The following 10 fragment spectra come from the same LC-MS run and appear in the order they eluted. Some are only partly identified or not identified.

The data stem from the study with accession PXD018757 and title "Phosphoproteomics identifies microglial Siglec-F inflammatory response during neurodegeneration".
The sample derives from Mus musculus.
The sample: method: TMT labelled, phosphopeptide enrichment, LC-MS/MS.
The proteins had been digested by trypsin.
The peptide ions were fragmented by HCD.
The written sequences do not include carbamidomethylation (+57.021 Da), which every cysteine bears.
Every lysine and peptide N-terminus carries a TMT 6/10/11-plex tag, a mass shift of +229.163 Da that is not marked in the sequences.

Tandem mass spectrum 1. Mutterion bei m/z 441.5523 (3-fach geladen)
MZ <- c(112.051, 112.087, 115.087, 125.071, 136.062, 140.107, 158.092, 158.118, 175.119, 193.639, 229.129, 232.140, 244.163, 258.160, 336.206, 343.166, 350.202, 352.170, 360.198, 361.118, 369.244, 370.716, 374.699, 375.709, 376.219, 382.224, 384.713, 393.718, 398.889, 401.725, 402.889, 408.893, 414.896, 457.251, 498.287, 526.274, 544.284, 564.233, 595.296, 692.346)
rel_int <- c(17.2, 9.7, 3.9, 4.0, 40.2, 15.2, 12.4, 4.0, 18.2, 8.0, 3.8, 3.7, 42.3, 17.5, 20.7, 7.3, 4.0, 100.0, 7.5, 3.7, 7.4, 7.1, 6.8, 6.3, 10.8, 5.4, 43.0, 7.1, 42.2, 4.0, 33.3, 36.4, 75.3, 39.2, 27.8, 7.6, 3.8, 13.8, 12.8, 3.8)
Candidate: REPSS(+79.97)PQGR, fairly confident, 90%; alternatively REPS(+79.97)SPQGR, doubtful, 10%
Localization is not certain.
Residues the ladder does not order: P3-S4
Assignments, assuming the first:
| m/z | ion |
|---|---|
| 384.713 | b5-H3PO4²⁺ |
| 457.251 | y4 |
| 408.893 | precursor-H3PO4³⁺ |
| 498.287 | b2-NH3 |
| 175.119 | y1 |
| 258.160 | b2²⁺ |
| 158.092 | y1-NH3 |
| 112.087 | imm R-NH3 |
| 193.639 | b1²⁺ |
| 526.274 | y5-H3PO4 |
| 360.198 | y3 |
| 350.202 | b4²⁺ |
| 229.129 | y4²⁺ |
| 232.140 | y2 |

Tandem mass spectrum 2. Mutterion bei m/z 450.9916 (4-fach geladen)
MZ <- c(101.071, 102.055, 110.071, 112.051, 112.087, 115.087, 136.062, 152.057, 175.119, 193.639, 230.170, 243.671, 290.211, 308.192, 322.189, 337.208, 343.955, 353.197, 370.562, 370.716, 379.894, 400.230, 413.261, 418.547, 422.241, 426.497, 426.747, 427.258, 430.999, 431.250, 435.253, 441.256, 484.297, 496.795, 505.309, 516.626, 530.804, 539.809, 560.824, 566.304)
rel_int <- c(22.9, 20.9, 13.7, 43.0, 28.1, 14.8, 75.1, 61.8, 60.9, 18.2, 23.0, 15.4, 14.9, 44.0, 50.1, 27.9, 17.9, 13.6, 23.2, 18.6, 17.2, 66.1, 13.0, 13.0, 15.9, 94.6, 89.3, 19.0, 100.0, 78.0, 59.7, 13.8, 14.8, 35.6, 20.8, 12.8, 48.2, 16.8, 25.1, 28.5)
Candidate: RQEPLRQPS(+79.97)PQR, confident, 99%
Residues the ladder does not order: Q2-E3, P8-S9, P10-Q11
Assignments:
| m/z | ion |
|---|---|
| 426.497 | precursor-H3PO4⁴⁺ |
| 426.747 | precursor-H3PO4⁴⁺+i |
| 400.230 | y3 |
| 175.119 | y1 |
| 322.189 | b3²⁺ |
| 530.804 | y9-H3PO4²⁺ |
| 496.795 | b6-NH3²⁺ |
| 566.304 | y5-H3PO4 |
| 112.087 | imm R-NH3 |
| 337.208 | b6³⁺ |
| 560.824 | b7-NH3²⁺ |
| 230.170 | cleaved tag |
| 101.071 | imm Q |
| 102.055 | imm E |
| 505.309 | b6²⁺ |
| 427.258 | b5²⁺ |
| 370.716 | b4²⁺ |
| 193.639 | b1²⁺ |
| 379.894 | b7³⁺ |

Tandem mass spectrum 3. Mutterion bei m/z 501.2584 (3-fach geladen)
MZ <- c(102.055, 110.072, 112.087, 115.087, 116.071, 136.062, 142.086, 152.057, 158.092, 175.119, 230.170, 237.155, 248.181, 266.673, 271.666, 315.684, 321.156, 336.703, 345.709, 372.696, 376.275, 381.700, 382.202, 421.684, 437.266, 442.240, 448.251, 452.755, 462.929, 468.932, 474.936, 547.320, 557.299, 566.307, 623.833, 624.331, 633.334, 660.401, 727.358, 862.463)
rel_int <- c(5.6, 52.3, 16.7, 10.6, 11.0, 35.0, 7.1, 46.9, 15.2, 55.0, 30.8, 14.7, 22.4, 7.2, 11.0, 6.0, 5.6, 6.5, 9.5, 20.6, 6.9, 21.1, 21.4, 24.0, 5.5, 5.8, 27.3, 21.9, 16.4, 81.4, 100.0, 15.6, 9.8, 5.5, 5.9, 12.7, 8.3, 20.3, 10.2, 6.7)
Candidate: SRS(+79.97)SDIVSSVR, fairly confident, 85%; alternatively S(+79.97)RSSDIVSSVR, doubtful, 10%
Localization is not certain.
Residues the ladder does not order: S1-R2, S4-D5, S8-V10
Assignments, assuming the first:
| m/z | ion |
|---|---|
| 175.119 | y1 |
| 230.170 | cleaved tag |
| 448.251 | y4 |
| 421.684 | b5²⁺ |
| 372.696 | b5-H3PO4²⁺ |
| 660.401 | y6 |
| 112.087 | imm R-NH3 |
| 547.320 | y5 |
| 158.092 | y1-NH3 |
| 237.155 | b2²⁺ |
| 271.666 | b3-H3PO4²⁺ |
| 862.463 | y8 |

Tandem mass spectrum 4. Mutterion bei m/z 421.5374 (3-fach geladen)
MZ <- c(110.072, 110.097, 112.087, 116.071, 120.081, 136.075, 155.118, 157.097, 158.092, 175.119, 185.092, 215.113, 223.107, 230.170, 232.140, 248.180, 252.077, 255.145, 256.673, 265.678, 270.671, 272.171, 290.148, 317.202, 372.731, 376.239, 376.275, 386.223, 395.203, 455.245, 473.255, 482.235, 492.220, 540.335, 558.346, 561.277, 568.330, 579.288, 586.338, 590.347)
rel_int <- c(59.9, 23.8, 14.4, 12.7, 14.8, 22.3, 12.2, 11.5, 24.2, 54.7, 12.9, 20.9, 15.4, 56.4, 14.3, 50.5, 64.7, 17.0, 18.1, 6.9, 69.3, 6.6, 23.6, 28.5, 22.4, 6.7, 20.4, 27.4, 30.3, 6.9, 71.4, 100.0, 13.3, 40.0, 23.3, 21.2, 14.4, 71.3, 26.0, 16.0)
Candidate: SS(+79.97)SLPSYGR, leaning, 70%; alternatively SSS(+79.97)LPSYGR, doubtful, 30%
Localization is not certain.
Assignments, assuming the first:
| m/z | ion |
|---|---|
| 482.235 | y4 |
| 473.255 | b3-H3PO4 |
| 579.288 | y5 |
| 230.170 | cleaved tag |
| 175.119 | y1 |
| 395.203 | y3 |
| 317.202 | b1 |
| 386.223 | b2-H3PO4 |
| 586.338 | b4-H3PO4 |
| 158.092 | y1-NH3 |
| 290.148 | y5²⁺ |
| 136.075 | imm Y |
| 561.277 | y5-H2O |
| 215.113 | y2-NH3 |
| 112.087 | imm R-NH3 |
| 232.140 | y2 |
| 185.092 | PS internal |
| 157.097 | PS-CO internal |

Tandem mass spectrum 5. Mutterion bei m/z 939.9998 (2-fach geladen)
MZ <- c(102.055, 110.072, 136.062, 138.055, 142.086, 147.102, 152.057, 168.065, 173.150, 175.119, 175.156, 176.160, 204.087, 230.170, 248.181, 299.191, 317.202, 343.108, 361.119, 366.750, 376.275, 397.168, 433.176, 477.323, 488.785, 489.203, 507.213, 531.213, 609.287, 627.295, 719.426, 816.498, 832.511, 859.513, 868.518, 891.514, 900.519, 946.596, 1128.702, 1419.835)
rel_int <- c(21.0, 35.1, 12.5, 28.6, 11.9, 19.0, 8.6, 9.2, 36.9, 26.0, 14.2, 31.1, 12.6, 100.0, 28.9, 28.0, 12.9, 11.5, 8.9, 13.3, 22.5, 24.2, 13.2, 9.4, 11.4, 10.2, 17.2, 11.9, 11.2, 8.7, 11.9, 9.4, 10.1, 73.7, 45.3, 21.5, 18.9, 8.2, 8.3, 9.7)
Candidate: S(+79.97)PGHM(+15.99)VILNQTK, fairly confident, 90%
Residues the ladder does not order: P2-I7, N9-Q10
Assignments:
| m/z | ion |
|---|---|
| 230.170 | cleaved tag |
| 110.072 | imm H |
| 397.168 | b1 |
| 376.275 | y1 |
| 719.426 | y4 |
| 832.511 | y5 |
| 477.323 | y2 |

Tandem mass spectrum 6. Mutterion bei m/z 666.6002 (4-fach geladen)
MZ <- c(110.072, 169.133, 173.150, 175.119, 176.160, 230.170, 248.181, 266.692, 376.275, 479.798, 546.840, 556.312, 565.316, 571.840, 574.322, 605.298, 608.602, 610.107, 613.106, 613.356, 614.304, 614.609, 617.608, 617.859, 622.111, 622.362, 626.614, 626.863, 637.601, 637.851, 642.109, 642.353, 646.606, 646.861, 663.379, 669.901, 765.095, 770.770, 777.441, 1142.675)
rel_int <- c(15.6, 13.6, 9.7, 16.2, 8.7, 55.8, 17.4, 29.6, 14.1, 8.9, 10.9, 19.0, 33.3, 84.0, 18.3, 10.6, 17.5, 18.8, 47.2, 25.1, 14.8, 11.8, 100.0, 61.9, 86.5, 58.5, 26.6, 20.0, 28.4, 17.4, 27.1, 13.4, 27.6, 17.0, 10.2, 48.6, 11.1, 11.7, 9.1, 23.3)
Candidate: TS(+79.97)SKESS(+79.97)PVPSPTLDRK, doubtful, 30%; alternatively TSS(+79.97)KESS(+79.97)PVPSPTLDRK, doubtful, 20%; alternatively TSSKES(+79.97)S(+79.97)PVPSPTLDRK, doubtful, 10%; alternatively T(+79.97)SSKESS(+79.97)PVPSPTLDRK, doubtful, 10%; alternatively another sequence or form, doubtful, 30%
Localization is not certain.
Assignments, assuming the first:
| m/z | ion |
|---|---|
| 571.840 | y8²⁺ |
| 230.170 | cleaved tag |
| 669.901 | y10²⁺ |
| 266.692 | y2²⁺ |
| 642.109 | precursor-H3PO4⁴⁺ |
| 1142.675 | y8 |
| 614.304 | b7-H3PO4²⁺ |
| 376.275 | y1 |
| 642.353 | precursor-H3PO4⁴⁺+i |
| 479.798 | y6²⁺ |

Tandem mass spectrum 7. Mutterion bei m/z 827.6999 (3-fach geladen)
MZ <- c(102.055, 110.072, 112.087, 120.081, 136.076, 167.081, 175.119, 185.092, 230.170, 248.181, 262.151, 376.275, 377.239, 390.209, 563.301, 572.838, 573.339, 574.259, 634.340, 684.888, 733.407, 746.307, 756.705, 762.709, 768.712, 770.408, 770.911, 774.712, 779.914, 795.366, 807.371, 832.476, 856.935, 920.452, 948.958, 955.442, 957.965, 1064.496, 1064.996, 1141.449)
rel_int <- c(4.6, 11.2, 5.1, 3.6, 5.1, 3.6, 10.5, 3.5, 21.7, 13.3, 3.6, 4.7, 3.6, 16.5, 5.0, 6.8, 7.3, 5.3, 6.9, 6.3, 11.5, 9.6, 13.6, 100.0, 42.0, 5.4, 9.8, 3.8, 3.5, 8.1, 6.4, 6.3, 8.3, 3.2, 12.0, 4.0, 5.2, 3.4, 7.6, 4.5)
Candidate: FGEAVVVGRPGS(+79.97)GDGDS(+79.97)DQSR, confident, 99%
Residues the ladder does not order: G2-E3, V7-R9, P10-D18
Assignments:
| m/z | ion |
|---|---|
| 230.170 | cleaved tag |
| 390.209 | y3 |
| 733.407 | b5 |
| 175.119 | y1 |
| 770.911 | b14-H3PO4²⁺+i |
| 746.307 | y7-H3PO4 |
| 573.339 | b9²⁺+i |
| 634.340 | b4 |
| 572.838 | b9²⁺ |
| 832.476 | b6 |
| 770.408 | b14-H3PO4²⁺ |
| 574.259 | y5-H3PO4 |
| 112.087 | imm R-NH3 |
| 563.301 | b3 |
| 102.055 | imm E |
| 262.151 | y2 |
| 377.239 | b1 |
| 120.081 | imm F |

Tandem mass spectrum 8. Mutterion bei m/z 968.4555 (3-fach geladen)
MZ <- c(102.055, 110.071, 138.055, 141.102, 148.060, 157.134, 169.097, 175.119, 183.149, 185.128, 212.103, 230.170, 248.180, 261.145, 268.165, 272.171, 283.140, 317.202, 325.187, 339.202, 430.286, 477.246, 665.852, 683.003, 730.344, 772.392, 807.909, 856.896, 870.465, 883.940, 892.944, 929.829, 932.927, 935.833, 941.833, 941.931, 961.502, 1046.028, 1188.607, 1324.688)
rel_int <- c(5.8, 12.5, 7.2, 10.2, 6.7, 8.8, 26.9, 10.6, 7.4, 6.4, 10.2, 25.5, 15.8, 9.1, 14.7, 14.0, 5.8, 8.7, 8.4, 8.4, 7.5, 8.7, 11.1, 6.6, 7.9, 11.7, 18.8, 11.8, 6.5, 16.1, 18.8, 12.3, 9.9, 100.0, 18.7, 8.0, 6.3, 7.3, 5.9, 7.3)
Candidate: EKEAAGGNDS(+79.97)SGATS(+79.97)PINPAVALE, tentative, 40%; alternatively EKEAAGGNDSS(+79.97)GATS(+79.97)PINPAVALE, doubtful, 35%; alternatively EKEAAGGNDS(+79.97)SGAT(+79.97)SPINPAVALE, doubtful, 10%; alternatively EKEAAGGNDSS(+79.97)GAT(+79.97)SPINPAVALE, doubtful, 5%
Localization is not certain.
Assignments, assuming the first:
| m/z | ion |
|---|---|
| 230.170 | cleaved tag |
| 807.909 | b13-H3PO4²⁺ |
| 856.896 | b13²⁺ |
| 772.392 | b12-H3PO4²⁺ |
| 665.852 | b9²⁺ |
| 261.145 | y2 |
| 941.931 | b15-H3PO4²⁺ |
| 148.060 | y1 |
| 102.055 | imm E |

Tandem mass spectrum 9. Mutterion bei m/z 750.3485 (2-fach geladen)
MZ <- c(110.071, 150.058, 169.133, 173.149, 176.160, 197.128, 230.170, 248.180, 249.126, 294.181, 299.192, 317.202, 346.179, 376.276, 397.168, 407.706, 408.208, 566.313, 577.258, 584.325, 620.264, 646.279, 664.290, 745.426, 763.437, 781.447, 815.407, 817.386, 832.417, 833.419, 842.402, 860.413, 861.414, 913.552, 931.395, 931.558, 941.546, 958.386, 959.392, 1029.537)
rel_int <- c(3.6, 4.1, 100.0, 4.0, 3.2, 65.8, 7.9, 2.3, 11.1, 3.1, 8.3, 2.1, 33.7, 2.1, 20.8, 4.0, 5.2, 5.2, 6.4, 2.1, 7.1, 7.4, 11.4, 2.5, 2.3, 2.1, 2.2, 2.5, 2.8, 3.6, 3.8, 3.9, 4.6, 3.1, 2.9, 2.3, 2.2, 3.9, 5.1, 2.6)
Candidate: S(+79.97)PT(+79.97)SPVPVPVM, tentative, 55%; alternatively S(+79.97)PTS(+79.97)PVPVPVM, tentative, 45%
Localization is not certain.
Assignments, assuming the first:
| m/z | ion |
|---|---|
| 346.179 | y3 |
| 397.168 | b1 |
| 664.290 | b4-H3PO4 |
| 249.126 | y2 |
| 230.170 | cleaved tag |
| 577.258 | b3-H3PO4 |
| 150.058 | y1 |
| 860.413 | b6-H3PO4 |
| 958.386 | b6 |
| 294.181 | PVP internal |

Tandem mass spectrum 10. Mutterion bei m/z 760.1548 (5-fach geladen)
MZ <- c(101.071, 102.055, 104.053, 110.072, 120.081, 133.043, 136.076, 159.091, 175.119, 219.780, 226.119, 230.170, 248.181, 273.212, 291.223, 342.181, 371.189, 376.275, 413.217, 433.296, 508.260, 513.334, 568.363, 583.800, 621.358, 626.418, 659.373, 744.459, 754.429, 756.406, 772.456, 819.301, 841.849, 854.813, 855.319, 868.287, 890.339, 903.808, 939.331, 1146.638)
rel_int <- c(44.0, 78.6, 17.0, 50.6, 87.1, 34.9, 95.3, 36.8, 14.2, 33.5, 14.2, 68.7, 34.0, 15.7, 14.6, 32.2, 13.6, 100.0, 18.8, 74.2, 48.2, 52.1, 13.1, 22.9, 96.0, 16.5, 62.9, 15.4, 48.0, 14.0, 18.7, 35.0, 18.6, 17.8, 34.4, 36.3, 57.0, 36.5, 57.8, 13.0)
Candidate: YDPDS(+79.97)GHDS(+79.97)GAEDAAVEALPPFAFLTIGMGK, fairly confident, 90%
Residues the ladder does not order: Y1-D2, P3-D13, V16-L19, P20-I27, G28-M29
Assignments:
| m/z | ion |
|---|---|
| 376.275 | y1 |
| 621.358 | y4 |
| 136.076 | imm Y |
| 120.081 | imm F |
| 102.055 | imm E |
| 433.296 | y2 |
| 230.170 | cleaved tag |
| 939.331 | b15²⁺ |
| 890.339 | b15-H3PO4²⁺ |
| 110.072 | imm H |
| 508.260 | b2 |
| 754.429 | y12²⁺ |
| 903.808 | b14²⁺ |
| 868.287 | b13²⁺ |
| 819.301 | b13-H3PO4²⁺ |
| 855.319 | b14-H3PO4²⁺+i |
| 342.181 | PPF internal |
| 413.217 | PPFA internal |
| 854.813 | b14-H3PO4²⁺ |
| 104.053 | imm M |
| 371.189 | AAVE internal |